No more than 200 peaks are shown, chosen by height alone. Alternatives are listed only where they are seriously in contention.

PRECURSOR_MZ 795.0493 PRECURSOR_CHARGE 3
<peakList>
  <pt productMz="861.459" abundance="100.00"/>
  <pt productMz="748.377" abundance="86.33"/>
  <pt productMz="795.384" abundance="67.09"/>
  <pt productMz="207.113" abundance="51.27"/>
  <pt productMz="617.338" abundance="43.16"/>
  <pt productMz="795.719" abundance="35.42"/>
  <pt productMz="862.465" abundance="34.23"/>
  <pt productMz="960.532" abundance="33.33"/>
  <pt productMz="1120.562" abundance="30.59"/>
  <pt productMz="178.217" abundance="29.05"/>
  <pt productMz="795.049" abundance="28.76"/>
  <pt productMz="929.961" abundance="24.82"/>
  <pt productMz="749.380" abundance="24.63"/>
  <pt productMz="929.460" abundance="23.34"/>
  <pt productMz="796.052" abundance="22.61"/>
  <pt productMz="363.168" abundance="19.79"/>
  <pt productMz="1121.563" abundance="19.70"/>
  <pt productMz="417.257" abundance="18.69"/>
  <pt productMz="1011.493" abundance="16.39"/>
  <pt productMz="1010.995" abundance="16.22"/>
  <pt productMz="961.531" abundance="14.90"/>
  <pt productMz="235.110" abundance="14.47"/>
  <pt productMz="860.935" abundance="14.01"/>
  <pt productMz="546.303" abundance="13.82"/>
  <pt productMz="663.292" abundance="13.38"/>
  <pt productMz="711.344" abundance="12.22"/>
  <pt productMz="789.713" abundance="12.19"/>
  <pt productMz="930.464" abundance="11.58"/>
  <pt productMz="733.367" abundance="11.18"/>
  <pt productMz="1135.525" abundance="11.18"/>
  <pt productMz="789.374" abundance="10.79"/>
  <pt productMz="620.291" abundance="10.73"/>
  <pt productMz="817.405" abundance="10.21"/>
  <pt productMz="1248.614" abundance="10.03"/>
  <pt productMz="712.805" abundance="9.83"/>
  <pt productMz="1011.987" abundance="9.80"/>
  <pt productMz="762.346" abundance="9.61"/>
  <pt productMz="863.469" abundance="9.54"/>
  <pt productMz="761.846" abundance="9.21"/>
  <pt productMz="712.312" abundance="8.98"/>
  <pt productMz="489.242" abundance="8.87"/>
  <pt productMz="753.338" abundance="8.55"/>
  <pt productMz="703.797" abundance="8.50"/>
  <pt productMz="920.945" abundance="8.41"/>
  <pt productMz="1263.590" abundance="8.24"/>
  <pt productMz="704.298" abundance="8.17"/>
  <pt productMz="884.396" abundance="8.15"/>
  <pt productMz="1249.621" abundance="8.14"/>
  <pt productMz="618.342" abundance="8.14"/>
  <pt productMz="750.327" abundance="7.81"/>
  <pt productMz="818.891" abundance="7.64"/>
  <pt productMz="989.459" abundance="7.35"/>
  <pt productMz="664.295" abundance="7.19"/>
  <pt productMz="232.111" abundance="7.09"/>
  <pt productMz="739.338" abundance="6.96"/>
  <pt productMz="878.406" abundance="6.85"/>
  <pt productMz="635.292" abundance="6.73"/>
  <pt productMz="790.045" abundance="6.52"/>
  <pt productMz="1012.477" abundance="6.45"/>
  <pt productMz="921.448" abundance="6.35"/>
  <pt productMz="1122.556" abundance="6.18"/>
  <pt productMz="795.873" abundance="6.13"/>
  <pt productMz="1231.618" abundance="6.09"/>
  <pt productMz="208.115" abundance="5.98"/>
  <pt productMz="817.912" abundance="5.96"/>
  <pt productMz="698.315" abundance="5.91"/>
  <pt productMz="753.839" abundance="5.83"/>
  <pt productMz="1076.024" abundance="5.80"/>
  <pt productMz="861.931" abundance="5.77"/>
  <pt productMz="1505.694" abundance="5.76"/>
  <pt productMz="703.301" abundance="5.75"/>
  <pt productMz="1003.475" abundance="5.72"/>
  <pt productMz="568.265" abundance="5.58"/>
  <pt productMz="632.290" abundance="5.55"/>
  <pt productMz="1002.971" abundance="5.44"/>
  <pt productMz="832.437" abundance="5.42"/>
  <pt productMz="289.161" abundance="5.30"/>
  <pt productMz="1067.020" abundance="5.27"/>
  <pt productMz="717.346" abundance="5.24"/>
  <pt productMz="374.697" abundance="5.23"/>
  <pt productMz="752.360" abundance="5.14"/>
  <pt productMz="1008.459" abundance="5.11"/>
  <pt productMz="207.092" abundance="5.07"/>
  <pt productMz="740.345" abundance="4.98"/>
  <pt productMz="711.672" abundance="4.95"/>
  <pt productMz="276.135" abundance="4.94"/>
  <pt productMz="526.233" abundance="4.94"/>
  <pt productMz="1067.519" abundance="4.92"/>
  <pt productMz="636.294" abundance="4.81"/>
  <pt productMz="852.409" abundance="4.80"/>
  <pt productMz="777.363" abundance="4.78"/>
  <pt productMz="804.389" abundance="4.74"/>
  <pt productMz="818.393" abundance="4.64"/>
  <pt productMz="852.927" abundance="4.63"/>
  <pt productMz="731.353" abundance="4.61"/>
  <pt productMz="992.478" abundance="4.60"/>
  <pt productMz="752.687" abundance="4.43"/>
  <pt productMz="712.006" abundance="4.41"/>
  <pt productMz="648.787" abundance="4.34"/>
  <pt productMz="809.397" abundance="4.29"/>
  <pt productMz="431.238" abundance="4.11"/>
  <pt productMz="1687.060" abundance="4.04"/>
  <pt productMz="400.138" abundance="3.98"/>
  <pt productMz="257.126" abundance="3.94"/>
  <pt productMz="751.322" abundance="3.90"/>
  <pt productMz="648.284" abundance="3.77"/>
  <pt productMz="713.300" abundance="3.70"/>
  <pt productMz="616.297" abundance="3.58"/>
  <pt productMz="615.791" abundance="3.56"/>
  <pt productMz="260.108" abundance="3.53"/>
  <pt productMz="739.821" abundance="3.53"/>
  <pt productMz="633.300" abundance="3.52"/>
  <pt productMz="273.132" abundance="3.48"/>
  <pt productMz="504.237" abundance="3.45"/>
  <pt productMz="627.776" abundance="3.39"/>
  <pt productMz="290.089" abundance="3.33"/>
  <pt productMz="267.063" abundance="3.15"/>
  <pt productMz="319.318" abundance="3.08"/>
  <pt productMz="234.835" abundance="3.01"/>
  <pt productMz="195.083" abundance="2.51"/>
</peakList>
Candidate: SFQYHSKEQQC(+57.02)VIMAENRK
Assignment confidence: 99%
Theoretical neutral mass: 2382.1209 Da
Mass error: +2.2 ppm
Share of listed intensity explained: 79%
Bonds covered: 15 of 18
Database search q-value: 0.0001
Protein: Plasminogen (PLG, P12545)
Protein positions: 63-81
Protein's organism: Macaca mulatta
Observed mass: 2382.126 Da
Order not shown by the fragments: S1-F2, N17-K19
Interpreted peaks: [(207.113, "a2"), (208.115, "a2 isotope"), (232.111, "internal C(+57.02)V-CO"), (235.110, "b2"), (257.126, "internal QQ"), (260.108, "internal C(+57.02)V"), (276.135, "internal FQ"), (363.168, "b3"), (374.697, "y6 2+"), (417.257, "y3"), (431.238, "y7 2+"), (504.237, "b8 2+"), (526.233, "b4"), (546.303, "y4"), (568.265, "b9 2+"), (616.297, "y10-NH3 2+"), (617.338, "y5"), (618.342, "y5 isotope"), (632.290, "b10 2+"), (663.292, "b5"), (664.295, "b5 isotope"), (703.301, "b11-H2O 2+"), (703.797, "b11-NH3 2+"), (704.298, "b11-NH3 2+ isotope"), (712.312, "b11 2+"), (731.353, "y6-NH3"), (748.377, "y6"), (749.380, "y6 isotope"), (750.327, "b6"), (753.338, "b12-NH3 2+"), (753.839, "b12-NH3 2+ isotope"), (761.846, "b12 2+"), (762.346, "b12 2+ isotope"), (789.374, "p-NH3 3+"), (789.713, "p-NH3 3+ isotope"), (790.045, "p-NH3 3+ 2nd isotope"), (795.049, "p 3+"), (795.384, "p 3+ isotope"), (795.719, "p 3+ 2nd isotope"), (796.052, "p 3+ 3rd isotope"), (809.397, "b13-H2O 2+"), (817.405, "y13 2+"), (817.912, "y13 2+ isotope"), (818.393, "b13 2+"), (818.891, "b13 2+ isotope"), (852.409, "y14-NH3 2+"), (860.935, "y14 2+"), (861.459, "y7"), (862.465, "y7 isotope"), (863.469, "y7 2nd isotope"), (878.406, "b7"), (920.945, "y15-NH3 2+"), (921.448, "y15-NH3 2+ isotope"), (929.460, "y15 2+"), (929.961, "y15 2+ isotope"), (930.464, "y15 2+ 2nd isotope"), (960.532, "y8"), (961.531, "y8 isotope"), (989.459, "b8-H2O"), (1010.995, "y16 2+"), (1011.493, "y16 2+ isotope"), (1011.987, "y16 2+ 2nd isotope"), (1120.562, "y9"), (1121.563, "y9 isotope"), (1135.525, "b9"), (1231.618, "y10-NH3"), (1248.614, "y10"), (1249.621, "y10 isotope"), (1263.590, "b10"), (1505.694, "y12")]

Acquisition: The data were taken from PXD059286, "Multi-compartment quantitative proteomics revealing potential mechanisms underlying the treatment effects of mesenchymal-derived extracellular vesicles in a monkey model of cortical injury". Sample origin: Macaca mulatta. Experimental condition: material: depleted plasma; health: cortical injury of primary motor cortex; time: 14 days after injury (before second infusion). Digestion was done with trypsin. How were the spectra acquired? On Orbitrap Fusion Lumos, using HCD.